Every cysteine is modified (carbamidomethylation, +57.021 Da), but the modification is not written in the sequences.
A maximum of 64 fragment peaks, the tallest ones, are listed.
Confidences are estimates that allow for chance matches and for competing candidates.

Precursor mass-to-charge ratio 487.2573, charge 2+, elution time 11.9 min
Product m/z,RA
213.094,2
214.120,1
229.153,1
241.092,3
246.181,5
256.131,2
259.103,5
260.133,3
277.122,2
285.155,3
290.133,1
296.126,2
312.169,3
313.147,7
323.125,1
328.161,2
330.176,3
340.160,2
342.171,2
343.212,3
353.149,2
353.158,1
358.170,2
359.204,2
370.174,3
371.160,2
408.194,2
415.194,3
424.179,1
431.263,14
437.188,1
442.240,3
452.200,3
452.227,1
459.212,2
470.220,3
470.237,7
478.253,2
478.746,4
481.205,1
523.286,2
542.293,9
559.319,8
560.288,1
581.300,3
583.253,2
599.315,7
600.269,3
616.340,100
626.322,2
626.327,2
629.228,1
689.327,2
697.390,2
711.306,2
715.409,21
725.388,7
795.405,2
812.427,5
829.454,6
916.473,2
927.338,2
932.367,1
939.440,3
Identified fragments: 214.120 int(NV), 229.153 y2-NH3, 241.092 b3-H2O, 246.181 y2, 259.103 b3, 285.155 int(VGQ), 330.176 a4, 340.160 b4-H2O, 358.170 b4, 415.194 b5, 431.263 y4, 478.253 precursor-H2O^2, 478.746 precursor-NH3^2, 542.293 y5-NH3, 559.319 y5, 583.253 b7-NH3, 599.315 y6-NH3, 600.269 b7, 616.340 y6, 711.306 b8-NH3, 715.409 y7, 812.427 y8-NH3, 829.454 y8, 916.473 y9
Best hit: GSNVGQGQVK
Confidence: 99%
Also possible: n/a
Precursor error: +1.2 ppm
Matched intensity: 69%
Cleavages seen: 8 of 9
Source protein: Curli production assembly/transport component csgg (CCNA_02207, A0A0H3CBG3)
Protein positions: 112-121
Protein's organism: Caulobacter vibrioides
Observed mass: 972.500 Da

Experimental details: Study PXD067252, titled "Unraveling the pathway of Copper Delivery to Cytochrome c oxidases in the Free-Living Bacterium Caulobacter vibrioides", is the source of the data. The sample was prepared from Caulobacter vibrioides NA1000. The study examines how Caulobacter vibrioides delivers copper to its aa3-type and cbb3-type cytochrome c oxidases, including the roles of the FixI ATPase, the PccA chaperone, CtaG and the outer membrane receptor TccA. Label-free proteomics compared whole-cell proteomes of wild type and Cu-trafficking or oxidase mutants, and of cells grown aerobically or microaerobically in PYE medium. The sample was digested using trypsin. Data were collected on timsTOF Pro.